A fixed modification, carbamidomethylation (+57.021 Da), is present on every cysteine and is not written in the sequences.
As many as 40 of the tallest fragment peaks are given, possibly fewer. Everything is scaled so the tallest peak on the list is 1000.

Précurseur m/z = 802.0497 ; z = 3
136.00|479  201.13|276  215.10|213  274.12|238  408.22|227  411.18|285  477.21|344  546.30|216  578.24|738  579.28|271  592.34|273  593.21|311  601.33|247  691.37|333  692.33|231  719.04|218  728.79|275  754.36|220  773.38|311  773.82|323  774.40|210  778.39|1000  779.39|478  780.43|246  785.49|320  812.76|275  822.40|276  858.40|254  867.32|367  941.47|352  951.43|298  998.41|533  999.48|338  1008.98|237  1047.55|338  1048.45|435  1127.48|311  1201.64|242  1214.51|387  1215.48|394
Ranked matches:
1) ELGSGMEYPILSEGYSLTSNTR [90%]
PTMs: none
Formula: C103H162N26O38S
Error: +0.4 ppm
Matched intensity: 46%
Cleavages seen: 9 of 21
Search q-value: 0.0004
Protein match: Ribonuclease, Rne/Rng family (Tery_0483, Q118Y5)
Location: 507-528
Species: Trichodesmium erythraeum
Neutral mass: 2403.127 Da
Order taken from the database: E1-Y8, P9-L11, S19-R22
Peaks accounted for:
136.00|479 [imm(Y)]  201.13|276 [?]  215.10|213 [a2]  274.12|238 [?]  408.22|227 [?]  411.18|285 [?]  477.21|344 [y4]  546.30|216 [?]  578.24|738 [y5]  579.28|271 [y5 13C]  592.34|273 [?]  593.21|311 [?]  601.33|247 [?]  691.37|333 [y6]  692.33|231 [?]  719.04|218 [?]  728.79|275 [?]  754.36|220 [?]  773.38|311 [?]  773.82|323 [?]  774.40|210 [?]  778.39|1000 [y7]  779.39|478 [y7 13C]  780.43|246 [?]  785.49|320 [?]  812.76|275 [?]  822.40|276 [?]  858.40|254 [?]  867.32|367 [b8]  941.47|352 [y8]  951.43|298 [?]  998.41|533 [y9]  999.48|338 [y9 13C]  1008.98|237 [?]  1047.55|338 [?]  1048.45|435 [?]  1127.48|311 [y10]  1201.64|242 [?]  1214.51|387 [y11]  1215.48|394 [?]

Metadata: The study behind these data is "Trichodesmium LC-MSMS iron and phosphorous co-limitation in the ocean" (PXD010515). Sampled organism(s): Trichodesmium erythraeum IMS101. Sample details: strain: IMS101. Digestion: trypsin. What were the spectra measured on? Orbitrap Fusion. MS2 resolution: low (0.5 m/z tolerance).